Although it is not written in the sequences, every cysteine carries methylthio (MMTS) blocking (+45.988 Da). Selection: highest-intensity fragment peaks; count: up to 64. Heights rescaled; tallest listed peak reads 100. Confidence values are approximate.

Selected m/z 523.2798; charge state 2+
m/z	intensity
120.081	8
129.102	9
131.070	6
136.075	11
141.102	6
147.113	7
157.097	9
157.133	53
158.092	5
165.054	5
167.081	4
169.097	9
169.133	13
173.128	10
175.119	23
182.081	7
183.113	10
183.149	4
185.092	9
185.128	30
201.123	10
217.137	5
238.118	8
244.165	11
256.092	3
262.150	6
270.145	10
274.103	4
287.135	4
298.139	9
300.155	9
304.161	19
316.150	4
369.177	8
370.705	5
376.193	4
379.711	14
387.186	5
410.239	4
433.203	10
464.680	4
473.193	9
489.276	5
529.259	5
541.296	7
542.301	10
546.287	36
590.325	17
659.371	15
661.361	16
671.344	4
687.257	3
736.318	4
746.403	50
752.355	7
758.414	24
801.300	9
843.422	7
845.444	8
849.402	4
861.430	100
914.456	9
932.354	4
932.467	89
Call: IADSILEER (confidence 99%)
Modified residues: none
Calculated monoisotopic mass: 1044.5451 Da
Backbone bonds with an ion: 8 of 8
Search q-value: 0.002
Neutral mass: 1044.545 Da
Stretches of unproven order: none
Identified fragments:
175.119  y1
304.161  y2
433.203  y3
546.287  y4
659.371  y5
746.403  y6
861.430  y7
932.467  y8
185.128  b2
300.155  b3
387.186  b4
158.092  y1-NH3
287.135  y2-NH3
529.259  y4-NH3
843.422  y7-H2O
914.456  y8-H2O
369.177  b4-H2O
157.133  a2
173.128  int(SI-CO)
183.113  int(SI-H2O)
201.123  int(SI)
256.092  int(ADS-H2O)
274.103  int(ADS)
298.139  int(DSI-H2O)
316.150  int(DSI)

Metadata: The material is from Marchantia polymorpha. Digestion enzyme: trypsin. Mass spectrometer Orbitrap Exploris 480, fragmentation HCD.